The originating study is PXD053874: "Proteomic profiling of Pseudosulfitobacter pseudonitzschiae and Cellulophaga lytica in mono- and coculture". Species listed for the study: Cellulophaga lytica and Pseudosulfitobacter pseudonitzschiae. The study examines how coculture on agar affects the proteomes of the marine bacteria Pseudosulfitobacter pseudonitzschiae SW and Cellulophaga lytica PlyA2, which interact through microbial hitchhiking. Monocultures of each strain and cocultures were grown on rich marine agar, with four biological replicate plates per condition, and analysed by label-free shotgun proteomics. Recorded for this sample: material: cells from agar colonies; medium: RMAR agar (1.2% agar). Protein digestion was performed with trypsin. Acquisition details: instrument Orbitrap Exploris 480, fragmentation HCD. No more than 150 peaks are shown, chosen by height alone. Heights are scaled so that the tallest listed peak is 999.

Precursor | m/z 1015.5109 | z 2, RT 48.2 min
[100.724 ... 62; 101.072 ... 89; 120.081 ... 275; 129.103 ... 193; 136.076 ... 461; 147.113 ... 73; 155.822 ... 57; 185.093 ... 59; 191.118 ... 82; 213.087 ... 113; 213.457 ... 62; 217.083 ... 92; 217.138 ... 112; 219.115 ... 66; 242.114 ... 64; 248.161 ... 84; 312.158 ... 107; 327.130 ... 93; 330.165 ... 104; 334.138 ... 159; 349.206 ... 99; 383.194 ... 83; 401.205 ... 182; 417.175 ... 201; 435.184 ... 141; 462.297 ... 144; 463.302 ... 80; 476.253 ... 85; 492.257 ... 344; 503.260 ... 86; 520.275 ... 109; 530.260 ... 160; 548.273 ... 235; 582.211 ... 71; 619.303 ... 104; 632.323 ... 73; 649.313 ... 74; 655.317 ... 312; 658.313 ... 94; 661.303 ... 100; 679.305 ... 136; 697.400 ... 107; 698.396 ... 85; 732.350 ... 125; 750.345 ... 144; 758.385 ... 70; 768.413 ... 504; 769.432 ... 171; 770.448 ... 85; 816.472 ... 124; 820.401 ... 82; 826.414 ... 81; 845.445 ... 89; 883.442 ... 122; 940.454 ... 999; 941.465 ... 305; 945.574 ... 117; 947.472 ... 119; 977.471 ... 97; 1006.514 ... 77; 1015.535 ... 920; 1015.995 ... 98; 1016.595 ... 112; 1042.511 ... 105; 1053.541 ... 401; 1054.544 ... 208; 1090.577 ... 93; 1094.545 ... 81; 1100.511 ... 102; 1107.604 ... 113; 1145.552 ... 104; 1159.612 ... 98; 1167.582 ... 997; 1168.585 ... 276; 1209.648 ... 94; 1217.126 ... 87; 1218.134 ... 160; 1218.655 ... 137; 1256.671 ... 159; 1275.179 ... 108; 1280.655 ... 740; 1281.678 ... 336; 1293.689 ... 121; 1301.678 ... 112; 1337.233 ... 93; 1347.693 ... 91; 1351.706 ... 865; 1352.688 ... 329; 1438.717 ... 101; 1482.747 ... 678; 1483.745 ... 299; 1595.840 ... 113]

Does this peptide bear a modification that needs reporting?
Modifications to report: none.

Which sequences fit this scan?
FADTLMALNIGDIYGPYR (almost certain, 99%)

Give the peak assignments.
492.26 (y4+); 655.32 (y5+); 768.41 (y6+); 883.44 (y7+); 940.45 (y8+); 1053.54 (y9+); 1167.58 (y10+); 1280.66 (y11+); 1351.71 (y12+); 1482.75 (y13+); 1595.84 (y14+); 219.12 (b2+); 334.14 (b3+); 435.18 (b4+); 548.27 (b5+); 679.31 (b6+); 750.35 (b7+); 977.47 (b9+); 1090.58 (b10+); 632.32 (y11-NH3++); 417.18 (b4-H2O+); 530.26 (b5-H2O+); 661.30 (b6-H2O+); 732.35 (b7-H2O+); 191.12 (a2+); 520.28 (a5+); 1006.51 (precursor-H2O++); 217.08 (int(DT)); 312.16 (int(DTL-H2O)); 330.17 (int(DTL)); 401.21 (int(ADTL)); 120.08 (immonium F); 136.08 (immonium Y); 941.47 (y8+ M+1); 1054.54 (y9+ M+1); 1168.59 (y10+ M+1); 1483.75 (y13+ M+1)